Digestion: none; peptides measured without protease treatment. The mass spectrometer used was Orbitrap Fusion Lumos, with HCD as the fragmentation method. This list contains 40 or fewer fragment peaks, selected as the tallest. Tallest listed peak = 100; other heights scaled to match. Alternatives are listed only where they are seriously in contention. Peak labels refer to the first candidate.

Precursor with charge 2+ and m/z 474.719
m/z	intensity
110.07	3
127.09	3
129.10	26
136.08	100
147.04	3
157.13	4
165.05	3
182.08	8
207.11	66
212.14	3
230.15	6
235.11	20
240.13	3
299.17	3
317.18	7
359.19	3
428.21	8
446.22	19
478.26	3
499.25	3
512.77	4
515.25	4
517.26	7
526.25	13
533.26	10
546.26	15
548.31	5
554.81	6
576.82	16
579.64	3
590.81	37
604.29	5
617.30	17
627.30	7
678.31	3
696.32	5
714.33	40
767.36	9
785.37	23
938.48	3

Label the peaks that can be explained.
136.08 -> Imm-Y | 182.08 -> y1+ | 207.11 -> a2+ | 212.14 -> internal TK-H2O | 230.15 -> internal TK | 235.11 -> b2+ | 299.17 -> internal STK-H2O | 317.18 -> internal STK | 359.19 -> internal TKE | 446.22 -> internal STKE | 526.25 -> y4+ | 627.30 -> y5+ | 696.32 -> y6-H2O+ | 714.33 -> y6+ | 767.36 -> b7+ | 785.37 -> y7+

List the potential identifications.
YASTKESY, probability 99%

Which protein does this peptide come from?
Perilipin-3 (PLIN3, O60664), residues 46 to 53.